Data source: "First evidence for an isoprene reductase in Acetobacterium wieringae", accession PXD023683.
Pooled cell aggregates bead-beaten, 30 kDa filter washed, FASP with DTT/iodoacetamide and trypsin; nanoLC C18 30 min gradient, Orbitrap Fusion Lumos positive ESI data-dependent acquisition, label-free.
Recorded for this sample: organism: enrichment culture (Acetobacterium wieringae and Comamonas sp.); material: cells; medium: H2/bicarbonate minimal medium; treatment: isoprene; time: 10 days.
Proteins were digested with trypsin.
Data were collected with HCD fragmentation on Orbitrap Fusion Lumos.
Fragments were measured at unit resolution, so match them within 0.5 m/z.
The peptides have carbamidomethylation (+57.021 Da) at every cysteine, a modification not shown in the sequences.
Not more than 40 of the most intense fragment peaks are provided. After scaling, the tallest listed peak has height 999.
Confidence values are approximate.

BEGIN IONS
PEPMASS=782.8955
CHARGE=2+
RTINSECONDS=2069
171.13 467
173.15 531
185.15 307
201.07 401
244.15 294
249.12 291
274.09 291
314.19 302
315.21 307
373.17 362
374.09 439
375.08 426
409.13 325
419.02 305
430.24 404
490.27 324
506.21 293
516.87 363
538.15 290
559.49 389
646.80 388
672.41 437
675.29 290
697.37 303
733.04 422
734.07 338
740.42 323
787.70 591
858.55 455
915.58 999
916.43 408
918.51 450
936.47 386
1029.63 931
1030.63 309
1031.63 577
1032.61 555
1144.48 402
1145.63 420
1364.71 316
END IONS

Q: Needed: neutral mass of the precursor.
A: M = (m/z − 1.00728) × 2 = 1563.776 Da.

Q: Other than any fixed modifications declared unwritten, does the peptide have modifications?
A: No, there is none to report.

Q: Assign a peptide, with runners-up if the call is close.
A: VTDGYNGADLEAIVK (near certain)

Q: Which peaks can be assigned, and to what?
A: {"173.15": "a2+", "201.07": "b2+", "373.17": "b4+", "430.24": "y4+", "506.21": "y10-H2O++", "559.49": "y5+", "672.41": "y6+", "787.70": "y7+", "858.55": "y8+", "915.58": "y9+", "916.43": "y9+ isotope", "1029.63": "y10+", "1030.63": "y10+ isotope", "1364.71": "y13+"}

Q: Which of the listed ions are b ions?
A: b2 and b4.

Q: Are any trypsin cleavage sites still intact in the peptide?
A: Zero missed sites.

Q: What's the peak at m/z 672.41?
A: Assignment for m/z 672.41: y6+, i.e. the last 6 residues (LEAIVK), charge 1+.